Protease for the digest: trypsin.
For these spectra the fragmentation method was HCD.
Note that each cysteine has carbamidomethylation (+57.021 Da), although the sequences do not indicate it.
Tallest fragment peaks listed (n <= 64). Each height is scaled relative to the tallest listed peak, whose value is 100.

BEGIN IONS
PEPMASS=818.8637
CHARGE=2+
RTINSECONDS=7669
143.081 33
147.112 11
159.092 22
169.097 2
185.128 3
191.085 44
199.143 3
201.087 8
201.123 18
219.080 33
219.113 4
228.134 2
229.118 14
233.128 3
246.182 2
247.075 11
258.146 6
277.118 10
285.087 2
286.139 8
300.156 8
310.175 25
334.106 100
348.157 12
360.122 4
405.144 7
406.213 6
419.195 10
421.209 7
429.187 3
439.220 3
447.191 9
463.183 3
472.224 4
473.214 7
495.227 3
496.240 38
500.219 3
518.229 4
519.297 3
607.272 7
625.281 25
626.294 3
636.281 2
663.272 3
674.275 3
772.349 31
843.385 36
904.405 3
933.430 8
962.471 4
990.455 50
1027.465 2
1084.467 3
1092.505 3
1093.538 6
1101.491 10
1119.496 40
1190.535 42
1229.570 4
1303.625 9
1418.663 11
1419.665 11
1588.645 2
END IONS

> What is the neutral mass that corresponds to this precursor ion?
Evaluating 2 × (m/z − 1.00728) gives 1635.713 Da.

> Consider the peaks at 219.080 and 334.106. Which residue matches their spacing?
The gap comes to 115.026. The residue that fits is aspartate (D), residue mass 115.027.

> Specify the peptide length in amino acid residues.
14 residues in total.

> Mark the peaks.
147.112 = y1; 310.175 = y2; 439.220 = y3; 496.240 = y4; 625.281 = y5; 772.349 = y6; 843.385 = y7; 990.455 = y8; 1119.496 = y9; 1190.535 = y10; 1303.625 = y11; 219.080 = b2; 334.106 = b3; 447.191 = b4; 518.229 = b5; 421.209 = y3-H2O; 607.272 = y5-H2O; 1101.491 = y9-H2O; 500.219 = b5-H2O; 191.085 = a2; 419.195 = a4; 185.128 = LA internal; 201.087 = AE internal; 201.123 = DL-CO internal; 219.113 = FA internal; 229.118 = DL internal; 247.075 = MD internal; 277.118 = EF internal; 300.156 = DLA internal; 348.157 = AEF internal; 463.183 = FEGE internal; 495.227 = EFAF internal

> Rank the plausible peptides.
SMDLAEFAFEGEYK
Confidence: 0.99
Other possibilities: -

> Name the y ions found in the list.
y1, y2, y3, y4, y5, y6, y7, y8, y9, y10 and y11.